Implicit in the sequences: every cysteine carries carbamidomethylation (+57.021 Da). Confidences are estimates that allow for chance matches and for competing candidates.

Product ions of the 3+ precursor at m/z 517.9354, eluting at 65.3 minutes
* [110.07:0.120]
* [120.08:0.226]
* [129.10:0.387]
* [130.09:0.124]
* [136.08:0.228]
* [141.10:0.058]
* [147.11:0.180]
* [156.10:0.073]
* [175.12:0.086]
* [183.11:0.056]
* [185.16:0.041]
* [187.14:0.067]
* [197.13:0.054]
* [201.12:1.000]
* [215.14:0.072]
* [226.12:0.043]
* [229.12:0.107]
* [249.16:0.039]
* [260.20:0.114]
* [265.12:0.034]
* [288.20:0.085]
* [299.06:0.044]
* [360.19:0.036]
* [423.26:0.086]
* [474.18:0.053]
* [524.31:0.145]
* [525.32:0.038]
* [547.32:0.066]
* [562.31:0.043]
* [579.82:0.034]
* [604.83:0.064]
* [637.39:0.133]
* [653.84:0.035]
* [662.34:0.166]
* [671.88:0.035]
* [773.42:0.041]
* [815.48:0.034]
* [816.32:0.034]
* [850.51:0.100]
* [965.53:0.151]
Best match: DIDDKDGGVLTYLK (confident)
Molecular formula: C68H110N16O25
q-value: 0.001
Organism: Nasonia vitripennis
Observed mass: 1550.784 Da
Order not shown by the fragments: D1-I2, G7-V9
Labelled peaks:
* [110.07:0.120] unassigned
* [120.08:0.226] unassigned
* [129.10:0.387] y1-H2O
* [130.09:0.124] y1-NH3
* [136.08:0.228] imm Y
* [141.10:0.058] unassigned
* [147.11:0.180] y1
* [156.10:0.073] unassigned
* [175.12:0.086] unassigned
* [183.11:0.056] unassigned
* [185.16:0.041] unassigned
* [187.14:0.067] internal-LT-CO
* [197.13:0.054] internal-LT-H2O
* [201.12:1.000] a2
* [215.14:0.072] internal-LT
* [226.12:0.043] unassigned
* [229.12:0.107] b2
* [249.16:0.039] unassigned
* [260.20:0.114] y2
* [265.12:0.034] internal-TY
* [288.20:0.085] unassigned
* [299.06:0.044] unassigned
* [360.19:0.036] unassigned
* [423.26:0.086] y3
* [474.18:0.053] internal-DDKD
* [524.31:0.145] y4
* [525.32:0.038] unassigned
* [547.32:0.066] y10++
* [562.31:0.043] unassigned
* [579.82:0.034] unassigned
* [604.83:0.064] y11++
* [637.39:0.133] y5
* [653.84:0.035] unassigned
* [662.34:0.166] y12++
* [671.88:0.035] unassigned
* [773.42:0.041] unassigned
* [815.48:0.034] unassigned
* [816.32:0.034] unassigned
* [850.51:0.100] y8
* [965.53:0.151] y9

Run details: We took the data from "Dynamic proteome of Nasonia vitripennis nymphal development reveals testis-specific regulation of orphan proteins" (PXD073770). Source organism: Nasonia vitripennis. Cleaved with trypsin. The experiment used Q Exactive HF as its mass spectrometer.